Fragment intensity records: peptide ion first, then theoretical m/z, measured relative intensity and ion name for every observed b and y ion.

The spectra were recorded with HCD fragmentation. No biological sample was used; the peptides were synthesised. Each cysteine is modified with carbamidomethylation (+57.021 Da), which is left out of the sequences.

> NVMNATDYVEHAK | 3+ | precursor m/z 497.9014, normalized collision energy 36
147.1128  13.0 (y1)
214.1186  60.0 (b2)
218.1499  34.0 (y2)
292.1635  4.0 (y5^2)
345.1591  15.0 (b3)
355.2088  100.0 (y3)
373.6952  9.0 (y6^2)
431.2087  5.0 (y7^2)
459.2020  5.0 (b4)
481.7325  8.0 (y8^2)
484.2514  87.0 (y4)
517.2511  5.0 (y9^2)
530.2391  13.0 (b5)
574.2725  3.0 (y10^2)
583.3198  69.0 (y5)
631.2868  3.0 (b6)
746.3832  64.0 (y6)
861.4101  62.0 (y7)
962.4578  52.0 (y8)
1033.4949  30.0 (y9)
1147.5378  12.0 (y10)

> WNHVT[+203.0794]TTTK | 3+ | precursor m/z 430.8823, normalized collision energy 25
147.1128  100.0 (y1)
248.1605  70.0 (y2)
301.1295  53.0 (b2)
349.2082  48.0 (y3)
438.1884  94.0 (b3)
450.2558  62.0 (y4)
537.2568  37.0 (b4)

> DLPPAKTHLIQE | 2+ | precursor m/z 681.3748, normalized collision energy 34
148.0604  6.0 (y1)
229.1183  15.0 (b2)
276.1190  30.0 (y2)
326.1711  4.0 (b3)
389.2031  6.0 (y3)
430.7349  4.0 (b8^2)
487.2769  4.0 (b9^2)
502.2871  1.0 (y4)
518.7929  21.0 (y9^2)
567.3193  100.0 (y10^2)
639.3461  5.0 (y5)
740.3937  3.0 (y6)
860.4625  3.0 (b8)
868.4887  4.0 (y7)
939.5258  5.0 (y8)
973.5466  3.0 (b9)
1036.5786  29.0 (y9)
1086.6306  3.0 (b10)
1133.6313  13.0 (y10)

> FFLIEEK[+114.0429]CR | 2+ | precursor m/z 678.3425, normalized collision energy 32
175.1190  6.0 (y1)
295.1441  80.0 (b2)
335.1496  7.0 (y2)
408.2282  26.0 (b3)
418.1900  1.0 (y5^2)
474.7320  5.0 (y6^2)
531.2740  4.0 (y7^2)
577.2875  17.0 (y3)
604.8082  1.0 (y8^2)
706.3301  32.0 (y4)
835.3727  100.0 (y5)
948.4567  84.0 (y6)
1061.5408  65.0 (y7)
1208.6093  6.0 (y8)

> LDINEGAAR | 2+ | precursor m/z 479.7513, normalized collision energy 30
175.1190  9.0 (y1)
229.1183  36.0 (b2)
246.1561  5.0 (y2)
317.1932  4.0 (y3)
342.2024  3.0 (b3)
365.6957  5.0 (y7^2)
374.2146  52.0 (y4)
503.2572  43.0 (y5)
585.2878  3.0 (b5)
617.3002  100.0 (y6)
730.3842  60.0 (y7)
845.4112  48.0 (y8)

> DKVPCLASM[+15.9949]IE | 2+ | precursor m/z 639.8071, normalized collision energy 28
148.0604  50.0 (y1)
244.1292  59.0 (b2)
261.1445  68.0 (y2)
343.1976  100.0 (b3)
357.1862  3.0 (b6^2)
392.7047  7.0 (b7^2)
408.1799  14.0 (y3)
436.2207  7.0 (b8^2)
440.2504  6.0 (b4)
495.2119  21.0 (y4)
509.7384  29.0 (b9^2)
566.2490  17.0 (y5)
600.2810  14.0 (b5)
679.3331  9.0 (y6)
713.3651  35.0 (b6)
784.4022  39.0 (b7)
839.3638  5.0 (y7)
871.4342  15.0 (b8)
936.4165  75.0 (y8)
1018.4696  77.0 (b9)
1035.4850  12.0 (y9)
1131.5537  16.0 (b10)

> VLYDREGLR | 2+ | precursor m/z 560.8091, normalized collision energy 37
175.1190  65.1 (y1)
213.1598  27.9 (b2)
288.2030  2.3 (y2)
315.6877  100.0 (y5^2)
345.2245  27.9 (y3)
373.2012  4.7 (y6^2)
454.7329  14.0 (y7^2)
474.2671  18.6 (y4)
511.2749  18.6 (y8^2)
630.3682  2.3 (y5)
647.3511  7.0 (b5)
776.3937  7.0 (b6)
833.4152  9.3 (b7)
908.4584  4.7 (y7)
946.4993  11.6 (b8)

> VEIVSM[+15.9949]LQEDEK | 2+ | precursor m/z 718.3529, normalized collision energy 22
147.1128  7.4 (y1)
229.1183  87.1 (b2)
276.1554  9.3 (y2)
342.2024  75.9 (b3)
391.1823  13.0 (y3)
441.2708  29.6 (b4)
498.2211  3.7 (y8^2)
520.2249  18.5 (y4)
528.3028  5.6 (b5)
547.7554  5.6 (y9^2)
604.2974  57.4 (y10^2)
648.2835  18.5 (y5)
668.8187  7.4 (y11^2)
675.3382  9.3 (b6)
761.3676  16.7 (y6)
788.4222  9.3 (b7)
908.4030  14.8 (y7)
916.4808  7.4 (b8)
995.4350  100.0 (y8)
1045.5234  5.6 (b9)
1094.5034  57.4 (y9)
1160.5504  3.7 (b10)
1207.5875  35.2 (y10)
1289.5930  3.7 (b11)
1336.6301  1.9 (y11)

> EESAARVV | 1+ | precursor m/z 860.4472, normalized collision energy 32
217.1547  5.0 (y2)
259.0925  8.0 (b2)
346.1245  9.0 (b3)
373.2558  8.0 (y3)
417.1616  14.0 (b4)
444.2929  7.0 (y4)
488.1987  15.0 (b5)
515.3300  5.0 (y5)
602.3621  100.0 (y6)
644.2998  77.0 (b6)
731.4046  60.0 (y7)
743.3682  34.0 (b7)

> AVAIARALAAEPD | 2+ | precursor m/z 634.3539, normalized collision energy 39
134.0448  4.0 (y1)
171.1128  9.0 (b2)
231.0975  100.0 (y2)
242.1499  10.0 (b3)
355.2340  3.0 (b4)
426.2711  1.0 (b5)
582.3722  5.0 (b6)
653.4093  3.0 (b7)
766.4934  3.0 (b8)
837.5305  8.0 (b9)
908.5676  9.0 (b10)
913.4738  2.0 (y9)
1026.5579  1.0 (y10)
1037.6102  19.0 (b11)
1097.5950  4.0 (y11)

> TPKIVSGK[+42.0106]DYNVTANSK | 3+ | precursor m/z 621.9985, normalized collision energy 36
147.1128  19.0 (y1)
199.1077  13.0 (b2)
234.1448  28.0 (y2)
327.2027  26.0 (b3)
348.1878  38.0 (y3)
419.2249  37.0 (y4)
427.2607  3.0 (b8^2)
440.2867  40.0 (b4)
484.7742  15.0 (b9^2)
520.2725  100.0 (y5)
539.3552  37.0 (b5)
619.3409  49.0 (y6)
626.3872  19.0 (b6)
683.4086  14.0 (b7)
733.3839  45.0 (y7)
853.5142  12.0 (b8)
896.4472  18.0 (y8)
968.5411  37.0 (b9)
1011.4742  13.0 (y9)

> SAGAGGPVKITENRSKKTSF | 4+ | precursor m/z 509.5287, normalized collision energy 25
159.0764  12.0 (b2)
216.0979  2.0 (b3)
583.6600  8.0 (y16^3)
607.3390  5.0 (y17^3)
626.3462  100.0 (y18^3)
650.0252  8.0 (y19^3)